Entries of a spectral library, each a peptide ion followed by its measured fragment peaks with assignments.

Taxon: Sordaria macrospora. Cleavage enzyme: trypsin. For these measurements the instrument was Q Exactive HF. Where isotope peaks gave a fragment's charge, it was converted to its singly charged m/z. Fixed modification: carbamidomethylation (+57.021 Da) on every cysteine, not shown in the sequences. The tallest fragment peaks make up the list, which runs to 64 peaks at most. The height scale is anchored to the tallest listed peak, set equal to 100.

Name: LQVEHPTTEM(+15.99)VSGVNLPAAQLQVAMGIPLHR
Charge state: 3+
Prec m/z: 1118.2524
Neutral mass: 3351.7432
mass  int  annotation
240.135  5  int(PAA)
242.151  8  b2
257.161  3
271.141  3  int(GVN)
312.179  4  y2
341.219  4  b3
358.174  3  int(SGVN)
368.194  14  int(PAAQ)
471.258  4
481.278  7  int(PAAQL)
499.291  6
505.291  3  y4-NH3
522.316  48  y4
579.327  5  a5
607.321  12  b5
609.337  8  int(PAAQLQ)
635.401  3  y5
692.423  19  y6
708.402  5
805.419  3  b7
823.462  16  y7
894.500  34  y8
993.568  23  y9
1035.510  5  b9
1047.534  6
1080.570  3
1104.607  4  y10-NH3
1121.626  30  y10
1145.551  4
1182.546  14  b10
1217.620  3  b11-CH4SO
1234.710  19  y11
1281.613  17  b11
1350.633  3  b12-H2O
1362.766  14  y12
1368.647  4  b12
1407.657  5  b13-H2O
1425.668  12  b13
1433.801  10  y13
1460.731  3  b14-CH4SO
1496.744  3  a14
1504.840  7  y14
1510.723  4
1524.742  7  b14
1574.787  4  b15-CH4SO
1585.858  4
1601.897  100  y15
1620.889  3
1621.760  3  b15-NH3
1638.785  18  b15
1687.872  13  b16-CH4SO
1689.858  3
1714.960  3
1734.852  8  b16-NH3
1735.783  13
1737.847  4
1751.866  49  b16
1754.843  4
1830.021  2
2233.156  3
2235.129  8
2683.416  3
3289.727  6
3353.729  9
Certainty: confident, 99%

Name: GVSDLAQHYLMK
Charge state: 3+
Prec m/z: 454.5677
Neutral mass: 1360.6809
mass  int  annotation
101.071  1  imm. Q
104.053  3  imm. M
110.072  5  imm. H
120.081  6
129.103  100  a2
130.087  11  y1-NH3
136.076  3  imm. Y
147.113  15  y1
157.062  5
157.098  16  b2
157.134  3  int(LA-CO)
175.072  4  int(SD-CO)
175.119  3
185.129  2  int(LA)
200.104  1  int(AQ)
201.124  6  int(DL-CO)
203.067  10  int(SD)
222.629  1
229.118  2  int(DL)
237.122  1
260.142  1  y2-H2O
266.124  1  int(QH)
277.156  1  int(YL)
278.153  10  y2
301.130  3  int(HY)
316.151  10  int(SDL)
337.159  2
387.189  3  int(SDLA)
391.238  4  y3
396.201  2
412.162  2
414.214  3  int(HYL)
445.733  5  y7++
500.225  4  int(AQHY)
502.276  5  y8++
525.249  2
554.302  8  y4
613.309  5
652.304  2
691.359  12  y5
695.356  1
744.351  2
787.379  1
801.408  2
802.396  8  y6-NH3
815.369  5
819.424  4  y6
820.415  1
890.458  13  y7
928.447  4
1003.530  1  y8
1004.535  3
1118.560  2  y9
1205.593  6  y10
Certainty: confident, 99%